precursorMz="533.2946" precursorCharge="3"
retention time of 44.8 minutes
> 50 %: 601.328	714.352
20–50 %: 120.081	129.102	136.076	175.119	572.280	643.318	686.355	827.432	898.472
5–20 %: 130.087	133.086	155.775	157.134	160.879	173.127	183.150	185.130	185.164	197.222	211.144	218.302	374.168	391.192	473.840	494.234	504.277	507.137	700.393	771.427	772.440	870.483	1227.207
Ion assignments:
157.134 → internal AL-CO
175.119 → y(1)+
183.150 → internal PL-CO
185.130 → internal AL
211.144 → internal PL
374.168 → y(3)-NH3+
391.192 → y(3)+
504.277 → y(4)+
572.280 → b(5)+
601.328 → y(5)+
643.318 → b(6)+
686.355 → a(7)+
700.393 → y(6)+
714.352 → b(7)+
771.427 → y(7)+
827.432 → b(8)+
870.483 → a(9)+
898.472 → b(9)+
Assignment: RQATDAALAVPLSER
How sure: confident
Molecular formula: C67H116N22O23
Explained intensity: 68%
Bonds covered: 9 of 14
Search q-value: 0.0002
From protein: FAD-linked oxidoreductase fmqD (fmqD, Q4WLW6)

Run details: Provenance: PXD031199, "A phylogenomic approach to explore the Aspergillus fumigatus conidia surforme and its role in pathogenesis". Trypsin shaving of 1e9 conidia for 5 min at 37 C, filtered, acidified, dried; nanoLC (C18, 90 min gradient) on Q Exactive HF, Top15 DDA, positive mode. Experimental condition: material: conidial surface peptides (trypsin shaving); medium: potato dextrose agar. Peptides were produced with trypsin as the protease. Tandem mass spectra were obtained on Q Exactive HF.